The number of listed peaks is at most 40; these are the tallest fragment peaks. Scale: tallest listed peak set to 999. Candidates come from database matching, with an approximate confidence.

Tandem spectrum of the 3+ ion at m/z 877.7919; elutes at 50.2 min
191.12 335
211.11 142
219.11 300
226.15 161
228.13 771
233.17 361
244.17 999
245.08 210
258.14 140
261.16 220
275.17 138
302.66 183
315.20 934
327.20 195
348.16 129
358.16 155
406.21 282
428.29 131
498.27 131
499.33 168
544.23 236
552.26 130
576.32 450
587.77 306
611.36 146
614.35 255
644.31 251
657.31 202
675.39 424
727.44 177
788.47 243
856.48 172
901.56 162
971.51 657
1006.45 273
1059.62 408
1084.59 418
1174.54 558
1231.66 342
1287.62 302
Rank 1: AFEEAEKNSPAIIFIDELDAIAPK - firm, 99%
PTMs: none; Formula: C120H187N27O39; Error: +2.2 ppm; Cleavages seen: 16 of 23; Protein's organism: Echinococcus multilocularis; Precursor neutral mass: 2630.354 Da; Residues whose order the peaks leave open: A1-F2, E4-S9, P23-K24
Assigned peaks:
191.12,a2
219.11,b2
226.15,y2-H2O
233.17,int(IF-CO)
244.17,y2
245.08,int(DE)
258.14,int(EK)
261.16,int(IF)
315.20,y3
348.16,b3
358.16,int(IDE)
428.29,y4
499.33,y5
552.26,b10^2
587.77,b11^2
614.35,y6
644.31,b12^2
727.44,y7
856.48,y8
971.51,y9
1006.45,b9
1084.59,y10
1174.54,b11
1231.66,y11
1287.62,b12
Probable co-eluting peptide: VQVEDADDDDDENLGTLIVGLMQK [z=3] - b2 228.13, y2 275.17, b3 327.20, y3 406.21, y5 576.32, y6 675.39, y7 788.47, y8 901.56, y10 1059.62

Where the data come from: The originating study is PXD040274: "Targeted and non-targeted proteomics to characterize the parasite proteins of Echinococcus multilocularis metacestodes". Organism: Echinococcus multilocularis. Sample conditions: material: metacestode vesicle tissue; method: nanoLC C18, Q Exactive, data-dependent label-free. Protein cleavage by trypsin. Fragmentation: HCD.